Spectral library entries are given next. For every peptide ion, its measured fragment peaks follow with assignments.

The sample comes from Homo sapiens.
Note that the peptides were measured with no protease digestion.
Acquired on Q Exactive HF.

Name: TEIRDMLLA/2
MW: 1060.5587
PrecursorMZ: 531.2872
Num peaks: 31
74.061 3 a1
84.082 1
86.097 96 immonium L/I
90.056 7 y1
102.056 1 immonium E
104.053 2 immonium M
120.081 2
129.103 2
199.181 1 int. LL-CO
203.103 4 a2
203.140 18 y2
208.833 3
227.176 2 int. LL
231.098 4 b2
308.160 2 b5(2+)
373.680 2 b6(2+)
473.269 2
500.286 2 b4
601.351 2
615.310 8 b5
629.344 7
670.353 7
718.360 12 a6
728.340 2 b6-H2O
746.352 37 b6
758.387 2
831.438 48 a7
841.419 3 b7-H2O
859.436 100 b7
944.528 5 a8
972.521 7 b8
Confidence: very strong

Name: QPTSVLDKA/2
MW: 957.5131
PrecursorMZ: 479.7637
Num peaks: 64
70.066 12 immonium P
72.082 9 immonium V
74.061 25 immonium T
83.665 11
83.673 12
83.679 8
84.045 4 immonium Q-NH3
84.082 16 immonium K-NH3
86.097 11 immonium L/I
90.056 8 y1
93.156 4
101.072 3 a1
102.055 2
129.103 86
130.725 9
130.734 5
130.740 14
130.747 5
130.753 5
136.076 9
143.082 3
159.113 4 int. SV-CO
161.093 14 int. TS-CO
171.077 4 int. TS-H2O
177.087 4
181.097 18
187.108 4 int. SV
189.087 3 int. TS
201.123 3 y2-NH3
208.109 17 b2-H2O
208.804 8
208.814 3
209.092 24 b2-NH3
210.776 2
218.150 35 y2
226.119 31 b2
244.130 22 int. DK
270.145 5 int. TSV-H2O
288.157 3 int. TSV
310.140 11 b3-NH3
316.589 3
333.177 29 y3
357.215 5 int. LDK
360.344 3
361.151 13
379.161 20
396.190 3 b4-H2O
397.170 3 b4-NH3
428.250 5 y4-H2O
429.240 14
446.261 47 y4
450.235 5
467.260 5
495.258 27 b5-H2O
522.938 4
545.330 23 y5
580.343 4
608.340 19 b6-H2O
632.364 14 y6
723.368 34 b7-H2O
733.411 6 y7
869.470 18 b8
922.501 13
940.511 100
Confidence: very strong

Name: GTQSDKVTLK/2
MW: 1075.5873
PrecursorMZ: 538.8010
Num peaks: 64
83.696 7
83.702 3
84.045 10 immonium Q-NH3
84.081 20 immonium K-NH3
86.061 7
86.097 10 immonium L/I
101.071 30 immonium Q
113.071 10
129.103 27 y1-H2O
130.087 16 y1-NH3
130.764 5
130.776 11
130.789 4
136.076 7
141.066 18 b2-H2O
147.113 35 y1
158.093 5
159.077 14 b2
212.103 2
242.187 2 y2-H2O
260.197 8 y2
261.156 22
268.656 2
269.125 8 b3-H2O
282.654 3
361.244 14 y3
412.887 2
430.230 2 int. SDKV
442.301 3 y4-H2O
450.761 18 y8-H2O(2+)
460.313 8 y4
471.184 2 b5-H2O
485.212 2
501.287 2 y9-H2O(2+)
510.793 3
512.276 3
521.115 3
521.283 9
530.295 2
531.278 3
541.260 3
588.407 9 y5
626.351 3
644.360 3
658.092 2
698.353 2 b7-H2O
703.437 12 y6
716.360 3 b7
790.467 64 y7
799.395 2 b8-H2O
800.386 3 b8-NH3
803.453 2
817.404 10 b8
883.494 5
901.501 71 y8-NH3
912.482 3 b9-H2O
918.526 41 y8
930.487 7 b9
936.001 2
997.530 4
1019.575 10 y9
1049.569 2
1058.579 35
1076.595 100 precursor
Confidence: very strong

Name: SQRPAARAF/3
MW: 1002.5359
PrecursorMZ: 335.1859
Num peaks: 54
70.030 3
70.066 27 immonium P
70.742 2
72.082 4
73.821 2
82.450 2
83.644 2
83.669 20
84.045 3 immonium Q-NH3
84.082 9
86.097 9
89.336 2
91.623 2
93.153 3
105.066 12
108.050 2
112.088 3 immonium R-NH3
114.164 2
119.365 2
119.651 2
120.081 16 immonium F
124.898 2
129.103 5
130.709 2
130.722 11
130.734 23
130.743 14
136.076 3
140.574 3
141.090 3
166.087 5 y1
178.089 3 b3-NH3(2+)
187.108 2
251.114 3
268.141 16
285.677 3
310.173 3
316.680 5 y6(2+)
317.099 4
321.195 3
372.199 6 b3
375.217 3 b7-H2O(2+)
376.712 17
385.225 11
399.217 3
464.262 14 y4
535.299 12 y5
602.836 3
632.353 42 y6
788.453 42 y7
899.484 100 y8-NH3
916.512 48 y8
939.481 25
1001.513 5
Confidence: very strong